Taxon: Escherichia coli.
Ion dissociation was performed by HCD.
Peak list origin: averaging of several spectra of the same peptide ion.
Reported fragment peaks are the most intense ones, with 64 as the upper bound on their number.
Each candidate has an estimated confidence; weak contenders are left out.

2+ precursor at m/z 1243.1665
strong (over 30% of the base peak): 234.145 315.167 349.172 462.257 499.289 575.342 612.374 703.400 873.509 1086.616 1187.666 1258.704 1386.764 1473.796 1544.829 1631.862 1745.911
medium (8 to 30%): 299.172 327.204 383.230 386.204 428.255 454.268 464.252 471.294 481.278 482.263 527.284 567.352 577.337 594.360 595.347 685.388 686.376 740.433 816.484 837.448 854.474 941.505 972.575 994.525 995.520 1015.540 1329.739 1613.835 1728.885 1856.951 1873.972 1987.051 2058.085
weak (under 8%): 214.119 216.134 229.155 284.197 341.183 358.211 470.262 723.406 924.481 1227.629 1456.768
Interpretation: TNVLALQNSASGAATNVGIQILDSK 0.99
Calculated mass: 2484.3184 Da; Backbone bonds with an ion: 21 of 24
Ion assignments: 214.119 internal NV; 216.134 y2-H2O; 234.145 y2; 284.197 internal VLA; 299.172 internal GIQ; 315.167 b3; 327.204 internal NVL; 349.172 y3; 386.204 internal ATNV; 428.255 b4; 462.257 y4; 470.262 internal QILD; 471.294 a5; 481.278 b5-H2O; 482.263 b5-NH3; 499.289 b5; 575.342 y5; 594.360 b6-H2O; 595.347 b6-NH3; 612.374 b6; 685.388 y6-H2O; 686.376 y6-NH3; 703.400 y6; 723.406 b7-NH3; 740.433 b7; 816.484 y7; 837.448 b8-NH3; 854.474 b8; 873.509 y8; 924.481 b9-NH3; 941.505 b9; 972.575 y9; 994.525 b10-H2O; 995.520 b10-NH3; 1086.616 y10; 1187.666 y11; 1227.629 b13; 1258.704 y12; 1329.739 y13; 1386.764 y14; 1456.768 y15-NH3; 1473.796 y15; 1544.829 y16; 1631.862 y17; 1728.885 y18-NH3; 1745.911 y18; 1856.951 y19-NH3; 1873.972 y19; 1987.051 y20; 2058.085 y21